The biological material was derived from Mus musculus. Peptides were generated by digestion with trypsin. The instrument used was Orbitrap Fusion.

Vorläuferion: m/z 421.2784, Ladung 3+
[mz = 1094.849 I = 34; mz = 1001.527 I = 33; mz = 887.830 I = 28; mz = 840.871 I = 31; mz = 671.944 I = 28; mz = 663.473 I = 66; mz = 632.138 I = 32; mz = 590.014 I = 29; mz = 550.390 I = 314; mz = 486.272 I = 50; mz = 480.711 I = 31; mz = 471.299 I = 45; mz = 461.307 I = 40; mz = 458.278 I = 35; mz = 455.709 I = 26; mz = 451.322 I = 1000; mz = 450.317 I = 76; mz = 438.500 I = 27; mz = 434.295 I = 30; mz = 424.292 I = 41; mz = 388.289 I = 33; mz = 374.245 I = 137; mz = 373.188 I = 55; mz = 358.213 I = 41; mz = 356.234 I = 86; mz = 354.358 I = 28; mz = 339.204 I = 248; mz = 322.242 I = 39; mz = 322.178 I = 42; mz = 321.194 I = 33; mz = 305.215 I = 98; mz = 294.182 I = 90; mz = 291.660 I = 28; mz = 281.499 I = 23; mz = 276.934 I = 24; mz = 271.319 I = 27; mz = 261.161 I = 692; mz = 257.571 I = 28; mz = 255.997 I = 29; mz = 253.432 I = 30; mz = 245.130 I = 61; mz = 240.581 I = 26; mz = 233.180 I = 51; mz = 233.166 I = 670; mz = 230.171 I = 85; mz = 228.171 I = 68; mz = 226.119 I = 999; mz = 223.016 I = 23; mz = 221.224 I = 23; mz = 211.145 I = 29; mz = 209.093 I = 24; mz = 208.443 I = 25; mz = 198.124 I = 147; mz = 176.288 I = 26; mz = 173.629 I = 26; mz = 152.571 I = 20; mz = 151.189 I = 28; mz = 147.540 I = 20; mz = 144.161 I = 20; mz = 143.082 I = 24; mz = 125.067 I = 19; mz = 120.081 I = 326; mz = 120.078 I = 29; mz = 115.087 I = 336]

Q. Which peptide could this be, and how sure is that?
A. FIIPQIVK[TMTpro] (very high)

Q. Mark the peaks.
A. 120.081 [immonium F], 198.124 [int(PQ-CO)], 211.145 [int(IP)], 226.119 [int(PQ)], 233.166 [a2], 261.161 [b2], 305.215 [intact tag], 339.204 [int(IPQ)], 356.234 [b3-H2O], 374.245 [b3], 434.295 [y1-NH3], 451.322 [y1], 471.299 [b4], 550.390 [y2], 663.473 [y3]

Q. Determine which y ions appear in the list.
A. y1, y2 and y3.

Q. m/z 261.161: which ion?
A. The annotation at m/z 261.161 is b2, which stands for the first 2 residues (FI), charge 1+.

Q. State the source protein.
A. L-lactate dehydrogenase B chain (Ldhb, P16125), residues 120 to 127.

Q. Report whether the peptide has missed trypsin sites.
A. Zero missed sites.